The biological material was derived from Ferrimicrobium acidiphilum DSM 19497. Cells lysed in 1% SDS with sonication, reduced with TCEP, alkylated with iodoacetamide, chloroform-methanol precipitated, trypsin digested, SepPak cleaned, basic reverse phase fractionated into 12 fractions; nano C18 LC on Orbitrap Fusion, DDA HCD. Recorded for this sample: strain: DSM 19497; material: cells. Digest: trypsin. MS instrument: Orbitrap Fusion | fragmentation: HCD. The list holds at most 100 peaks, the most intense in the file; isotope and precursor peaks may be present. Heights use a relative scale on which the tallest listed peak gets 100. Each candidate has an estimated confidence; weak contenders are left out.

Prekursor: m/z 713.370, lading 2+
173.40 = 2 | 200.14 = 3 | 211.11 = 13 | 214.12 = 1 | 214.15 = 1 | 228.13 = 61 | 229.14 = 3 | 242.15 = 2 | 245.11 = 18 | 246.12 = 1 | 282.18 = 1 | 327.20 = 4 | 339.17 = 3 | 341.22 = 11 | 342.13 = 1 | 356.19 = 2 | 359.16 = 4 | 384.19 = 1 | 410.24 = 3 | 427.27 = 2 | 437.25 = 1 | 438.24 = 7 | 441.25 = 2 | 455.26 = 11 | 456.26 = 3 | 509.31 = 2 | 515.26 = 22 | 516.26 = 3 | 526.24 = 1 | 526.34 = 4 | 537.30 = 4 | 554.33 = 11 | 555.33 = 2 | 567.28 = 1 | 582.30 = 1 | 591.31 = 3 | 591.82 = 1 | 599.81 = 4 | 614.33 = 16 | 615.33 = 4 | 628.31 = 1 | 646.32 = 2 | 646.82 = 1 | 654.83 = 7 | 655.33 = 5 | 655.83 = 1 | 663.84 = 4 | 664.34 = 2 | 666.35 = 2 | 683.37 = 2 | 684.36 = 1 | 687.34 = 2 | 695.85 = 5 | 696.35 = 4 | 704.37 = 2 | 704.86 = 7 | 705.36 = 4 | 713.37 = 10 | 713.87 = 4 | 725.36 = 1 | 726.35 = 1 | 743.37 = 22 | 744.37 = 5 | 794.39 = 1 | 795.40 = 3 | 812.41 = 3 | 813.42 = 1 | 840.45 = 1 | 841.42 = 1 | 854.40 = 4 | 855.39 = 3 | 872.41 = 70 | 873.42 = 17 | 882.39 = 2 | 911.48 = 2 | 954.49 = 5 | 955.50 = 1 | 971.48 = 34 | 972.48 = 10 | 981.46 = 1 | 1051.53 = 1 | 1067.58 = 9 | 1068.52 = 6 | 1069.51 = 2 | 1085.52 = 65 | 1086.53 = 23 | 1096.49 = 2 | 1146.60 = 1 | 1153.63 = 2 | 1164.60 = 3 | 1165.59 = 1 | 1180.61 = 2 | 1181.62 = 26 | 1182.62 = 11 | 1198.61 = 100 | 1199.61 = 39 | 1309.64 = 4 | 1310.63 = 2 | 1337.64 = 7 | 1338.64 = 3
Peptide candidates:
#1 VQLNVEEVRNPE	0.99
PTMs: none
Monoisotopic mass: 1424.7260 Da
Explained intensity: 85%
Source protein: Small ribosomal subunit protein uS3 (rpsC, A0A0D8FWT4)
Position in protein: 99-110
Species: Ferrimicrobium acidiphilum
Cleavage: one end was not made by the enzyme
Order taken from the database: P11-E12
Assigned peaks:
245.11: y2
359.16: y3
515.26: y4
614.33: y5
743.37: y6
872.41: y7
971.48: y8
1085.52: y9
1198.61: y10
599.81: y10(2+)
663.84: y11(2+)
228.13: b2
341.22: b3
455.26: b4
554.33: b5
683.37: b6
812.41: b7
911.48: b8
1067.58: b9
342.13: y3-NH3
725.36: y6-H2O
854.40: y7-H2O
855.39: y7-NH3
1180.61: y10-H2O
1309.64: y11-NH3
654.83: y11-H2O(2+)
211.11: b2-NH3
437.25: b4-H2O
438.24: b4-NH3
537.30: b5-NH3
666.35: b6-NH3
795.40: b7-NH3
1164.60: b10-NH3
200.14: a2
427.27: a4
526.34: a5
704.37: prec-H2O(2+)
704.86: prec-NH3(2+)
713.37: prec(2+)
214.12: internal NV
214.15: internal QL-CO
242.15: internal QL
327.20: internal LNV
356.19: internal QLN
229.14: b2 iso1
246.12: y2 iso1
516.26: y4 iso1
555.33: b5 iso1
615.33: y5 iso1
655.33: y11-H2O(2+) iso1
655.83: y11-H2O(2+) iso2
664.34: y11(2+) iso1
705.36: prec-NH3(2+) iso1
713.87: prec(2+) iso1
744.37: y6 iso1
813.42: b7 iso1
873.42: y7 iso1
972.48: y8 iso1
1086.53: y9 iso1
1199.61: y10 iso1
1310.63: y11-NH3 iso1